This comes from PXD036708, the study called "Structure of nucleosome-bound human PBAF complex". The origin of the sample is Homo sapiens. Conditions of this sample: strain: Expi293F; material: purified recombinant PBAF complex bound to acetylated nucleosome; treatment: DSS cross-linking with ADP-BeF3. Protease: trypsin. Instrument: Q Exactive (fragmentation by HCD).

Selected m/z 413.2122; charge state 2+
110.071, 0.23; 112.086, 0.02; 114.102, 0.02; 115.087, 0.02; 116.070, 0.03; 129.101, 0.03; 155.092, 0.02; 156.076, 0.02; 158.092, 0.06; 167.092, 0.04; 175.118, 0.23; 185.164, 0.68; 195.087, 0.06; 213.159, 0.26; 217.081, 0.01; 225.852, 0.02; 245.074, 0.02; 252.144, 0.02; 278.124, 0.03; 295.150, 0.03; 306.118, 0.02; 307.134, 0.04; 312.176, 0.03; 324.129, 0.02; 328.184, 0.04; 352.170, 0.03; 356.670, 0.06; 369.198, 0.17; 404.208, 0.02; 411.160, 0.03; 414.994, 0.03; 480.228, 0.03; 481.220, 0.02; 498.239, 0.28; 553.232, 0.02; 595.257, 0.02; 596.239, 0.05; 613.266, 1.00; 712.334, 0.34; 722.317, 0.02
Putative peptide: IVDEGHR
Match confidence: almost certain, 99%
Modified residues: none | Mass error: -5.1 ppm | Specificity: one end was not made by the enzyme | Order not fixed by the main ion series: none
Fragment matches:
  110.071 immonium H
  112.086 immonium R-NH3
  158.092 y1-NH3
  167.092 int(GH-CO)
  175.118 y1
  185.164 a2
  195.087 int(GH)
  213.159 b2
  217.081 int(DE-CO)
  245.074 int(DE)
  295.150 y2-NH3
  306.118 int(EGH-H2O)
  307.134 y5++
  312.176 y2
  324.129 int(EGH)
  328.184 b3
  352.170 y3-NH3
  356.670 y6++
  369.198 y3
  404.208 prec-H2O++
  480.228 y4-H2O
  498.239 y4
  595.257 y5-H2O
  596.239 y5-NH3
  613.266 y5
  712.334 y6